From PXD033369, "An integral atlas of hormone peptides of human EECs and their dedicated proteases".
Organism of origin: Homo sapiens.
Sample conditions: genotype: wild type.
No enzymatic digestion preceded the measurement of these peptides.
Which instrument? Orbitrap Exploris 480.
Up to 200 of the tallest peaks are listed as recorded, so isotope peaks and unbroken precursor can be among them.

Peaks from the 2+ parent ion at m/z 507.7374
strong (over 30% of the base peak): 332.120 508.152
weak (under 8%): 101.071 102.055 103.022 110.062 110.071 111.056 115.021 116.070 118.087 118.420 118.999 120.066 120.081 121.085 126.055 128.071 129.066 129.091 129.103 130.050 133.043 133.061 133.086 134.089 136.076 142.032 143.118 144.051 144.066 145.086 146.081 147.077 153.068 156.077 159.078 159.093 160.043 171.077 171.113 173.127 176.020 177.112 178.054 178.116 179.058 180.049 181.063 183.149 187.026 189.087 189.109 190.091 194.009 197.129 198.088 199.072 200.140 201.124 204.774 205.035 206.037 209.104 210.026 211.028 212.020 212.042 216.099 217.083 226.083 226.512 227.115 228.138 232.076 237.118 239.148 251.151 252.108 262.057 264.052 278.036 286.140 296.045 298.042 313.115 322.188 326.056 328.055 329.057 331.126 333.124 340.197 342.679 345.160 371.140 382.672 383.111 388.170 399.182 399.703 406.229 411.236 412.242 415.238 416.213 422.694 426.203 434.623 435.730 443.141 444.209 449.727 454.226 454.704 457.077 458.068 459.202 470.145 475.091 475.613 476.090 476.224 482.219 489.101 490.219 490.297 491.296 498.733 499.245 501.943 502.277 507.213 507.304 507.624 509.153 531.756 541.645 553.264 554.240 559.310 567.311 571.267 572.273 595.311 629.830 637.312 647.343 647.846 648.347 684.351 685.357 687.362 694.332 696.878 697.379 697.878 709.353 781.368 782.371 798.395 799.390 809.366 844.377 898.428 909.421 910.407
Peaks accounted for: 110.071 -> H immonium, 133.043 -> C(cam) immonium, 189.087 -> a2, 190.091 -> a2 13C, 199.072 -> b2-H2O, 209.104 -> y2-H2O, 217.083 -> b2, 227.115 -> y2, 286.140 -> y5^2, 313.115 -> b3-H2O, 322.188 -> y3-H2O, 331.126 -> b3, 340.197 -> y3, 342.679 -> y6^2, 345.160 -> internal LC[Carbamidomethyl]A, 399.703 -> y7^2, 411.236 -> y4, 412.242 -> y4 13C, 416.213 -> a4, 426.203 -> b4-H2O, 444.209 -> b4, 454.704 -> b8-NH3^2, 459.202 -> internal NLC[Carbamidomethyl]A, 482.219 -> internal C[Carbamidomethyl]AIH, 498.733 -> p-H2O^2, 571.267 -> y5, 572.273 -> y5 13C, 684.351 -> y6, 685.357 -> y6 13C, 781.368 -> y7-NH3, 782.371 -> y7-NH3 13C, 798.395 -> y7
Match: DTNLC[Carbamidomethyl]AIHA - 99%
Calculated mass: 1013.4600 Da; Mass error: +0.2 ppm; Neutral mass: 1013.460 Da; Residues the ladder does not order: D1-T2, H8-A9